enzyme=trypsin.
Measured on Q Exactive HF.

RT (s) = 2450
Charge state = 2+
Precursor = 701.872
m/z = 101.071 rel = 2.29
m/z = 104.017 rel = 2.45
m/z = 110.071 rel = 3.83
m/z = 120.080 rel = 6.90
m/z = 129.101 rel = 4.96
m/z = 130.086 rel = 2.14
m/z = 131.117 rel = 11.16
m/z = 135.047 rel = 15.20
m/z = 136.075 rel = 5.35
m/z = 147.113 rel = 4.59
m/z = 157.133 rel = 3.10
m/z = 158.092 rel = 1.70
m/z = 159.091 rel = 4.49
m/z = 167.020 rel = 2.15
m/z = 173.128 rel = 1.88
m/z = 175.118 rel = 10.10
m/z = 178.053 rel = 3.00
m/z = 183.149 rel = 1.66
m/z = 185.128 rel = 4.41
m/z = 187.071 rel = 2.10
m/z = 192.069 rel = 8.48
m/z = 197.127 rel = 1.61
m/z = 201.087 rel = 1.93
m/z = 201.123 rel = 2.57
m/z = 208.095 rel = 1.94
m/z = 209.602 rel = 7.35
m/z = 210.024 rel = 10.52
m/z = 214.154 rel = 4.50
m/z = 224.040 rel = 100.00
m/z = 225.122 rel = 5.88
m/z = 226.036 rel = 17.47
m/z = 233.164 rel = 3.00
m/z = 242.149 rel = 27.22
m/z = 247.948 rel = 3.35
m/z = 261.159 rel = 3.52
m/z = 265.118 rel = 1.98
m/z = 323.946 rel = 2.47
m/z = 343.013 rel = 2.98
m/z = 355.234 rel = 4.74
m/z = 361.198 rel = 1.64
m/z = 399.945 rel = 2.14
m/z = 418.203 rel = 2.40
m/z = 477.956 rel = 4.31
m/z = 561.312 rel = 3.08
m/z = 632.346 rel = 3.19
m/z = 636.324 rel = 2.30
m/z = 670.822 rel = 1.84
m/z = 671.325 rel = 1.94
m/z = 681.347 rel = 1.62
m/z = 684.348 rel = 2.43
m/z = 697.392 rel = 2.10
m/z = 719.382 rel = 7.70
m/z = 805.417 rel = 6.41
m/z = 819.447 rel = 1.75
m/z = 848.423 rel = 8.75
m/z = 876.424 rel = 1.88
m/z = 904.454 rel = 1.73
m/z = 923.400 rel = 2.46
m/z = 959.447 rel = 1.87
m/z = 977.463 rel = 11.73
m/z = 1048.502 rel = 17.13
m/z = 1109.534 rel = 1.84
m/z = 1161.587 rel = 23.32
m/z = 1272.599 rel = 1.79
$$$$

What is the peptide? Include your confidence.
LQLAEESATVWR, 99%

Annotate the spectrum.
imm. Q 101.071
y1-NH3 158.092
imm. W 159.091
y1 175.118
a2 214.154
b2-NH3 225.122
b2 242.149
b3 355.234
y2 361.198
y4 561.312
y5 632.346
y11-H2O²⁺ 636.324
b6 684.348
y6 719.382
y7 848.423
y8-H2O 959.447
y8 977.463
y9 1048.502
y10 1161.587

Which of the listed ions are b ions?
b2, b3 and b6.

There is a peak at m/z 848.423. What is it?
That's y7 at m/z 848.423, in other words the last 7 residues (ESATVWR), charge 1+.

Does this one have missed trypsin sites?
Zero missed sites.

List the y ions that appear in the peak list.
y1, y2, y4, y5, y6, y7, y8, y9 and y10.